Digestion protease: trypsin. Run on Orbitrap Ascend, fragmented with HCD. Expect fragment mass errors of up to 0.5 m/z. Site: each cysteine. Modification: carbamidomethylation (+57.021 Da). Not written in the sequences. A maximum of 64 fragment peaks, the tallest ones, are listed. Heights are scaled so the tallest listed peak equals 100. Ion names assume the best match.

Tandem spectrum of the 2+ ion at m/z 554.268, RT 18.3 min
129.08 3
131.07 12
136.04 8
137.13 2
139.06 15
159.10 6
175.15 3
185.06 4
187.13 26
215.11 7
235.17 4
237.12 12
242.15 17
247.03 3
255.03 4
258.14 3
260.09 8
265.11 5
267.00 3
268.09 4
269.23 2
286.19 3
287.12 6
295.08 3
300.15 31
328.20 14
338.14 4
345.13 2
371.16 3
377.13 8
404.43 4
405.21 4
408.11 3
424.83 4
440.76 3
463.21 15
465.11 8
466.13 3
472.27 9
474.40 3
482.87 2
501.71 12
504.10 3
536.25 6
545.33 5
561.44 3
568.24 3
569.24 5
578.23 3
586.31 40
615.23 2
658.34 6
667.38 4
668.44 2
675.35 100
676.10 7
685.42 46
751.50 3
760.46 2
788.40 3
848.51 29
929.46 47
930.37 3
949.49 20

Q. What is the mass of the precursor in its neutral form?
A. M = (m/z − 1.00728) × 2 = 1106.521 Da.

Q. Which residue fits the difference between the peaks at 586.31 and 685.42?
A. The residue mass of valine (V) is 99.07, which matches the gap of 99.11.

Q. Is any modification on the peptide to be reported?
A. Yes, modified as follows: a heavy SILAC label on R10.

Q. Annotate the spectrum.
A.
185.06 → y1+
371.16 → y3+
472.27 → y4+
586.31 → y5+
685.42 → y6+
848.51 → y7+
949.49 → y8+
159.10 → b2+
260.09 → b3+
568.24 → y5-H2O+
569.24 → y5-NH3+
667.38 → y6-H2O+
501.71 → y9-H2O++
405.21 → b4-H2O+
131.07 → a2+
242.15 → y2+ or b3-H2O+
545.33 → p-H2O++
136.04 → immonium Y

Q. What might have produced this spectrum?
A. SATYVNTEGR[Label:13C(6)15N(4)] (confidence 0.99)

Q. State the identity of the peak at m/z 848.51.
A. The annotation at m/z 848.51 is y7+, which stands for the last 7 residues (YVNTEGR), charge 1+.

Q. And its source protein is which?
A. NADH-ubiquinone oxidoreductase 75 kDa subunit, mitochondrial (NDUFS1, P28331), residues 593 to 602.

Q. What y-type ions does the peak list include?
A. y1, y3, y4, y5, y6, y7 and y8.